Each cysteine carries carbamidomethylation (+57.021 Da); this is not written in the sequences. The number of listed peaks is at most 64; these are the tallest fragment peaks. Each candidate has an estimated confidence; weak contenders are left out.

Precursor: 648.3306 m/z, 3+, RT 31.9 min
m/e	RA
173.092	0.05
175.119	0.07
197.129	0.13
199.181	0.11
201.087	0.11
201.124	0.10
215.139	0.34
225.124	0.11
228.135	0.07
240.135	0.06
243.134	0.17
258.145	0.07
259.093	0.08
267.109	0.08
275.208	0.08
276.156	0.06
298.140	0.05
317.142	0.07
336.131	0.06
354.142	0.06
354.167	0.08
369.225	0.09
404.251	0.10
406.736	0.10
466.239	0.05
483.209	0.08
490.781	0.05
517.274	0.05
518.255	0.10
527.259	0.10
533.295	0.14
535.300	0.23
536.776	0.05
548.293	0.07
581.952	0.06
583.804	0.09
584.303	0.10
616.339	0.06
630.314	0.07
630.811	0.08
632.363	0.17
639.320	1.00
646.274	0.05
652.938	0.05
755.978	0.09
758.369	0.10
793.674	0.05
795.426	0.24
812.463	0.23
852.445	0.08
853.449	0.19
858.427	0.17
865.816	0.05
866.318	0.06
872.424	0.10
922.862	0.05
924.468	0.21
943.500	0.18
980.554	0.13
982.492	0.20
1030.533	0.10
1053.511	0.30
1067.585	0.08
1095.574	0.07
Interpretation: VQSLSIENESEKHDLSK (confidence 0.90)
Calculated mass: 1941.9643 Da
Precursor mass error: +2.9 ppm
Bonds covered: 2 of 16
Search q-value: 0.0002
Neutral mass: 1941.970 Da
Fragment annotation:
m/z 228.14: b2
m/z 298.14: b3-NH3
m/z 758.37: y13^2+
m/z 853.45: b8-H2O
m/z 858.43: y15^2+
m/z 982.49: b9-H2O

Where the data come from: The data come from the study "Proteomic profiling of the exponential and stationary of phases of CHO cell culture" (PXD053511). Species of origin: Cricetulus griseus. The sample: strain: CHO-K1GS (non-antibody producing); material: cell pellet; medium: CD FortiCHO with 4 mM L-glutamine; treatment: cycloheximide before harvest; dose: 100 µg/ml for 5 min; time: 96 h (exponential phase). Digestion enzyme: trypsin. How were the spectra acquired? On Orbitrap Eclipse, using HCD.